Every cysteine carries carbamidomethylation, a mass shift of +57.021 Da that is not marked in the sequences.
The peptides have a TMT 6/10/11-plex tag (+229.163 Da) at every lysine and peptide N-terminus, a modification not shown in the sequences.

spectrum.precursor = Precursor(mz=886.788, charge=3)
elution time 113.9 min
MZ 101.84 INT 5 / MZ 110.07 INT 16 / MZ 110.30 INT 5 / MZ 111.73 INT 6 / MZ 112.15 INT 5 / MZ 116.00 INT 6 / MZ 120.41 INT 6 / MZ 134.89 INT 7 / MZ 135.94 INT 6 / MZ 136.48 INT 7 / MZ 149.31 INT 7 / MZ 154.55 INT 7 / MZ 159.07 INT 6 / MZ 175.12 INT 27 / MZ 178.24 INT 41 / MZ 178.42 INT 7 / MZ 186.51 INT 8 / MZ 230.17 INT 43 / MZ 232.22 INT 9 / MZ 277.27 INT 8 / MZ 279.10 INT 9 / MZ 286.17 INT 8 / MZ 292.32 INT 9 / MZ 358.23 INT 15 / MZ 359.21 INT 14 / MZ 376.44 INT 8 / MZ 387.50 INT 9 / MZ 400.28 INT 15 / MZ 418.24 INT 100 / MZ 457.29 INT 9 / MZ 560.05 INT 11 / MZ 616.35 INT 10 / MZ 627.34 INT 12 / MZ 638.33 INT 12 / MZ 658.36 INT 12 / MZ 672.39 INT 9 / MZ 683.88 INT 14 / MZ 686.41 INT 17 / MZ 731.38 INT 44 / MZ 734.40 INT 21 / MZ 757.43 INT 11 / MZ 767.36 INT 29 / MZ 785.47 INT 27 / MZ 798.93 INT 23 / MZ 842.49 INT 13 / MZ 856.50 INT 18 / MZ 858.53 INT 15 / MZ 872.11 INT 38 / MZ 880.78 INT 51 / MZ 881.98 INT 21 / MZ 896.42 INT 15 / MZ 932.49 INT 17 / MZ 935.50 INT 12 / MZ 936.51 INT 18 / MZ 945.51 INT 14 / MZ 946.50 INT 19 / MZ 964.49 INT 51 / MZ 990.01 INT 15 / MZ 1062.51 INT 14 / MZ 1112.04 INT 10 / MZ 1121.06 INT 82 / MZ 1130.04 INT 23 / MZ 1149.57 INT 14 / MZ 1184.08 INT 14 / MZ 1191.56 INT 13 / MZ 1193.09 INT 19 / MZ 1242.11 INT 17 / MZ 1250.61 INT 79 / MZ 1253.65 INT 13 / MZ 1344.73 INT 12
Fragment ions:
y1 +R: 175.12
y4 +GSV: 418.24
y7 +SFD: 767.36
y8 +E: 896.42
y9 +K: 1253.65
y9²⁺: 627.34
y10²⁺ +L: 683.88
y11²⁺ +T: 734.40
y12²⁺ +E: 798.93
y15²⁺ +TTE: 964.49
y18²⁺ +SED: 1130.04
b2 +GL: 400.28
b4 +SE: 616.35
b5 +D: 731.38
b8 +TTE: 1062.51
b9 +E: 1191.56
b12²⁺ +TLK: 881.98
b13²⁺ +E: 946.50
b14²⁺ +S: 990.01
b16²⁺ +FD: 1121.06
b17²⁺ +G: 1149.57
b18²⁺ +S: 1193.09
b16-H2O²⁺: 1112.04
b18-H2O²⁺: 1184.08
prec-H2O³⁺: 880.78
tag ion: 230.17
Interpretation: GLSEDTTEETLKESFDGSVR (prob. 99%)
Mods: only the fixed ones | Chemical formula: C107[13C]8H186N26[15N]2O43 | Theoretical neutral mass: 2657.3438 Da | Share of listed intensity explained: 54% | Cleavages seen: 14 of 19 | Protein match: Nucleolin (NCL, A0ABI7ZIZ4) | Position in protein: 622-641 | Taxon: Felis catus | Neutral mass: 2657.342 Da

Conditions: Source species: Felis catus. Experimental condition: material: kidney medulla. The digesting enzyme was trypsin. Instrument | Orbitrap Fusion Lumos.